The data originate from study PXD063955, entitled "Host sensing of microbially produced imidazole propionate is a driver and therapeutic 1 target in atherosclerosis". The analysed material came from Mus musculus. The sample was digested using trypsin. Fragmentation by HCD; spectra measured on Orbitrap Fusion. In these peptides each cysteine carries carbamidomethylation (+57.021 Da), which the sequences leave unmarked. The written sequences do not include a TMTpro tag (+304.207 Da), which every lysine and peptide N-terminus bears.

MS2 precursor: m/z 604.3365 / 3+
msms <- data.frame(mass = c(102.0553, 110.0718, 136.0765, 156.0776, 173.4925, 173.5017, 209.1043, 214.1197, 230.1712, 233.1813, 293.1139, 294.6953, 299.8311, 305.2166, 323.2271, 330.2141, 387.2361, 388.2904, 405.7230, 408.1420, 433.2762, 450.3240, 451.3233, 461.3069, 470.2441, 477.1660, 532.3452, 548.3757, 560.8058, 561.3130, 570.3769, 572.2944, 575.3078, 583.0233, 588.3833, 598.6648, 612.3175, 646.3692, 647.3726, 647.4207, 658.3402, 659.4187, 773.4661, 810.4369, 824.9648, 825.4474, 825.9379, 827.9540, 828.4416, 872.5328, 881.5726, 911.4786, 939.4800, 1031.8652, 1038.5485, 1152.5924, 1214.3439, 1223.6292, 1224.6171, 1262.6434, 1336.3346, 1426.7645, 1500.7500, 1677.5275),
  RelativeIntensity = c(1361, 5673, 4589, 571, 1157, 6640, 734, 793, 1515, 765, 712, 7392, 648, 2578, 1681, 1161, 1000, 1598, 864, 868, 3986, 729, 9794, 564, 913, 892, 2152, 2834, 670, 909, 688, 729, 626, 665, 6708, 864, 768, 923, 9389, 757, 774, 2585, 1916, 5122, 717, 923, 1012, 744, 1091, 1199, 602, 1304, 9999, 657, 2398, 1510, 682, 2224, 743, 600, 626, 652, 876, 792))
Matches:
  QVDYEVNAHK | firm
PTMs: only the fixed ones; Share of listed intensity explained: 68%; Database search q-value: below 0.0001; Source protein: tRNA N(3)-cytidine methyltransferase METTL2 (Mettl2, Q8BMK1); Location: 67-76; Protein's organism: Mus musculus; Precursor neutral mass: 1809.988 Da
Ion assignments: E immonium at 102.06, H immonium at 110.07, Y immonium at 136.08, int AH at 209.10, int VN at 214.12, int YE at 293.11, y2++ at 294.70, cleaved tag at 305.22, y3++ at 330.21, y4++ at 387.24, int DYE at 408.14, b1 at 433.28, y1 at 451.32, b2 at 532.35, y2 at 588.38, precursor-NH3+++ at 598.66, b3 at 647.37, y3 at 659.42, y4 at 773.47, b4 at 810.44, y5 at 872.53, b5 at 939.48, b6 at 1038.55, b7 at 1152.59, b8 at 1223.63, y8-NH3 at 1262.64